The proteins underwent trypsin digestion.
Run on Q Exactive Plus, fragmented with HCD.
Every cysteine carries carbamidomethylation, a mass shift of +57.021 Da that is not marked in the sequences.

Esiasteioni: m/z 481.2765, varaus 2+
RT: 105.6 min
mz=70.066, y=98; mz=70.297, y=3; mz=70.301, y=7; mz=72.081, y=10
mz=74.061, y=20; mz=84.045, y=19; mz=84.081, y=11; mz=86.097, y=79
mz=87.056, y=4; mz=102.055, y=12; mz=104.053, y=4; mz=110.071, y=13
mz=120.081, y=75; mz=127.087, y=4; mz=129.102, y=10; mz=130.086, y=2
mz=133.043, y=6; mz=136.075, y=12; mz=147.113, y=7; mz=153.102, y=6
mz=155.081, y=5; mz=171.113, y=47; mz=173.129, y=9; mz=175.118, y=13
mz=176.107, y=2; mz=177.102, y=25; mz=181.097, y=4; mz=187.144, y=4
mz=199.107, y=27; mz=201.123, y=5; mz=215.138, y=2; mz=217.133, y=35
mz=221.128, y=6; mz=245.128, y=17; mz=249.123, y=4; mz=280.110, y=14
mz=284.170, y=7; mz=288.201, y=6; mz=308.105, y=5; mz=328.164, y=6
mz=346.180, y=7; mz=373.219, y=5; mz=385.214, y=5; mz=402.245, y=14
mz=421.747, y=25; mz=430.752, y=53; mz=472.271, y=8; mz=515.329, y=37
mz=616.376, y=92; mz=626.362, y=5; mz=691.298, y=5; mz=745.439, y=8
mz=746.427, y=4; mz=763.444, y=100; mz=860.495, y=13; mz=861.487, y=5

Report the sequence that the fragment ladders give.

At charge 2+, a precursor m/z of 481.2765 gives a neutral mass of 960.538 Da.

y series (read from the C-terminus; start 19.018, water plus a proton):
y1 175.118: +156.100 = R
y2 288.201: +113.083 = L/I
y3 402.245: +114.044 = N
y4 515.329: +113.084 = L/I
y5 616.376: +101.047 = T
y6 763.444: +147.068 = F
y7 860.495: +97.051 = P
Gap from the last y ion to MH+: 101.05 = T

For the matched peptide, TPFTLNLR, the calculated mass is 960.539 Da. The mass differences alone cannot distinguish L from I.

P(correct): 99%
Fragment matches: y1 (175.12), y2 (288.20), y3 (402.25), y4 (515.33), y5 (616.38), y6 (763.44), y7 (860.50), y7(2+) (430.75), b2 (199.11), y3-NH3 (385.21), y6-H2O (745.44), y6-H2O(2+) (373.22), y7-H2O(2+) (421.75), b2-H2O (181.10), b3-H2O (328.16), a1 (74.06), a2 (171.11), prec-H2O(2+) (472.27), int(TL-CO) (187.14), int(TL) (215.14), int(PF-CO) (217.13), int(FT-CO) (221.13), int(PF) (245.13), int(FT) (249.12), imm(P) (70.07), imm(L/I) (86.10), imm(N) (87.06), imm(F) (120.08)